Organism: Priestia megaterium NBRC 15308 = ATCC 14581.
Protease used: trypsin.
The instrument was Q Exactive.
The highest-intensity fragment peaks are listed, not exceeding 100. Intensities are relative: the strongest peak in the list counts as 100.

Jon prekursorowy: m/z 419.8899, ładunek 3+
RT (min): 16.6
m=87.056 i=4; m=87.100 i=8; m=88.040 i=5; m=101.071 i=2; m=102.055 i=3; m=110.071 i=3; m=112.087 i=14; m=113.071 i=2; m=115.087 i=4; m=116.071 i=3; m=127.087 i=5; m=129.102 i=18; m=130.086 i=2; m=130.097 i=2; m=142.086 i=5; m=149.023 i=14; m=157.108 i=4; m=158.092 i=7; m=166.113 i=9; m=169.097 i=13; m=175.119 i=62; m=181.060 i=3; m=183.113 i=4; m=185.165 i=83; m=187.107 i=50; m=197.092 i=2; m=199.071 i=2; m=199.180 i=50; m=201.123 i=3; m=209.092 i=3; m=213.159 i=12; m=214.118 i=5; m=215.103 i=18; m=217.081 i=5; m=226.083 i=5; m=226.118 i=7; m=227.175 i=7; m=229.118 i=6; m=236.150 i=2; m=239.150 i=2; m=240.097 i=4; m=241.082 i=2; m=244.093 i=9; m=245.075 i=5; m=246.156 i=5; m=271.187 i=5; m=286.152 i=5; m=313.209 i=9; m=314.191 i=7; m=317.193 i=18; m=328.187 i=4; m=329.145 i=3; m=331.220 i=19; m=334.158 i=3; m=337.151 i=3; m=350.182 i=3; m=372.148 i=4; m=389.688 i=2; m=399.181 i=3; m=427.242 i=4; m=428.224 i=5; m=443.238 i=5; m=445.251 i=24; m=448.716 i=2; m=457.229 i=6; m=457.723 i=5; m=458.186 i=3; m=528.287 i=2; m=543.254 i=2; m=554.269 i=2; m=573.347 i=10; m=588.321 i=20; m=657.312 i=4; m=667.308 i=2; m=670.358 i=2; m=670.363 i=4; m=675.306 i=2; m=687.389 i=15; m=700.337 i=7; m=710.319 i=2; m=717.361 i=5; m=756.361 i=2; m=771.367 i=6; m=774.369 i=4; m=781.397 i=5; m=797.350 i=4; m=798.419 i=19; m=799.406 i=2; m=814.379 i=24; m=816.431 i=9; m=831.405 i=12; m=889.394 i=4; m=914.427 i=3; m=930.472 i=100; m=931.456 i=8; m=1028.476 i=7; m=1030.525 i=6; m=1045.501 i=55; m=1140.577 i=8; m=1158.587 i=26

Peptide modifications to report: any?
The answer is no.

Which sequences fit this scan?
VLDVNEQERR
P(correct): 99%
Not ruled out: n/a

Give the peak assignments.
immonium N = 87.056, immonium D = 88.040, immonium Q = 101.071, immonium E = 102.055, immonium R-NH3 = 112.087, y1-H2O = 157.108, y1-NH3 = 158.092, y2++ = 166.113, y1 = 175.119, a2 = 185.165, int DV-CO = 187.107, int LD-CO = 201.123, b2 = 213.159, int VN = 214.118, int DV = 215.103, int NE-H2O = 226.083, int LD = 229.118, int NE = 244.093, y4-NH3++ = 286.152, y2-H2O = 313.209, y2-NH3 = 314.191, b3 = 328.187, int DVN = 329.145, y2 = 331.220, y5-H2O++ = 350.182, int NEQ = 372.148, y3-NH3 = 443.238, y7-NH3++ = 457.229, int DVNE = 458.186, int EQER = 543.254, y4 = 588.321, y5-NH3 = 700.337, y5 = 717.361, y6-NH3 = 814.379, y6 = 831.405, y7 = 930.472, y8-NH3 = 1028.476, y8 = 1045.501, y9-H2O = 1140.577, y9 = 1158.587
Looks chimeric with: LIVDENKQAAR (3+, m/z 419.57): b2 = 227.175, y2 = 246.156, y3 = 317.193, y4 = 445.251, y5 = 573.347, y6 = 687.389, y7 = 816.431, y8 = 931.456, y9 = 1030.525